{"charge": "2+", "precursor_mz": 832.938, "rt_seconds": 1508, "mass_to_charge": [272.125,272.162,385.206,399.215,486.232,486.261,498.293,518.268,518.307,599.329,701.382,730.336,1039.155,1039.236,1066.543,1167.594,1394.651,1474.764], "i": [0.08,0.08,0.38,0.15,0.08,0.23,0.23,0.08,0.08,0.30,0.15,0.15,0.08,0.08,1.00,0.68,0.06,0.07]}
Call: VDLGITPETTYSLAGK
Est. probability: 60%
Assigned peaks:
1066.543,y10
1167.594,y11
385.206,b4
498.293,b5
599.329,b6
272.162,GIT internal

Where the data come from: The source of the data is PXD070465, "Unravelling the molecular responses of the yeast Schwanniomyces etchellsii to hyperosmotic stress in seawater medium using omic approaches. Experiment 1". The sample: organism: Schwanniomyces etchellsii; strain: CECT 11406; material: yeast cells. Digestion of the proteins employed trypsin. Instrument = TripleTOF 6600+.